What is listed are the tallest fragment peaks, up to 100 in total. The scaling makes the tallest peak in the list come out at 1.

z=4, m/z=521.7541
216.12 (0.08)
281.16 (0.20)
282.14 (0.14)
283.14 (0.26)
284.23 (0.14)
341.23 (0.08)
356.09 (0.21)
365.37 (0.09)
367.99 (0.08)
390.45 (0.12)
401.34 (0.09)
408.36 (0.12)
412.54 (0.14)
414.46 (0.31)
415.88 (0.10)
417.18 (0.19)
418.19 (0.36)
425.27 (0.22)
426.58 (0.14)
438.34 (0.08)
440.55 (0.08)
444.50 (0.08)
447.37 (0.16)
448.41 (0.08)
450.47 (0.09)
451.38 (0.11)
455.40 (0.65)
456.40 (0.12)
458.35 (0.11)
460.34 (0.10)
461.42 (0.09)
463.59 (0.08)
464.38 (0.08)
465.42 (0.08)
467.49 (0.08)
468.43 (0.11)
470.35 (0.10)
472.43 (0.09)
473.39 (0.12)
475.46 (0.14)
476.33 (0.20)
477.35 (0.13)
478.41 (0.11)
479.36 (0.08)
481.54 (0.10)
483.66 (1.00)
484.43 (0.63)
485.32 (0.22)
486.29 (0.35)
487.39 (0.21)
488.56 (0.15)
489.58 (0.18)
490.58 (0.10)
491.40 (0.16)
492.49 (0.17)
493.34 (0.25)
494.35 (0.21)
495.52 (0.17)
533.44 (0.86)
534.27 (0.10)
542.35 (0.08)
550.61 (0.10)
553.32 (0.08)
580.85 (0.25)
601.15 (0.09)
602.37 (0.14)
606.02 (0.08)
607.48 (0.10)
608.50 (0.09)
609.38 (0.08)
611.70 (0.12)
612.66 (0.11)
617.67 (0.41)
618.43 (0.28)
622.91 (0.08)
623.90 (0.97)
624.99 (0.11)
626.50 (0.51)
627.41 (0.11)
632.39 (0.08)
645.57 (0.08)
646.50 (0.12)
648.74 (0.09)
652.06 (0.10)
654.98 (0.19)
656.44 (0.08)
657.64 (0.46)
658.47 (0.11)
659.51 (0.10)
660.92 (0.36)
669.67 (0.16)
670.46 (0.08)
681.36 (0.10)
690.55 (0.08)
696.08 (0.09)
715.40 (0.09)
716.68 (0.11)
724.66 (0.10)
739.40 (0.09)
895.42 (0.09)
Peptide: NTEKEGSSWVGGIE[Carbamidomethyl]KYSR 65%; NTEKEGSSWVGGIEK[Carbamidomethyl]YSR 10%; something else 25%
The doubt is over which residue is modified.
Neutral mass: 2082.987 Da
Peak identities for the first candidate: b2 at 216.12; y10+++ at 418.19; y3 at 425.27; y7++ at 455.40; y8++ at 483.66; y9++ at 533.44; y4 at 553.32; b5 at 602.37; y16+++ at 623.90; y10++ at 626.50; y17+++ at 657.64; y5 at 739.40

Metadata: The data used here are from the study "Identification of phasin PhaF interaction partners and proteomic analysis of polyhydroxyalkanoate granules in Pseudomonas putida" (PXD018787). The sample was obtained from Pseudomonas putida KT2440. Recorded for this sample: strain: KT2440; material: soluble cell lysate, Ni-Sepharose eluate; treatment: His6-PhaF bait pull-down; medium: M63 nitrogen-limited minimal medium with 15 mM sodium octanoate; time: 24 hours; extract: Ni-Sepharose affinity elution. Proteolysis was carried out with trypsin. Precursors were fragmented using CID; instrument: LTQ Orbitrap Velos. The fragment scans are low resolution (about ±0.5 m/z).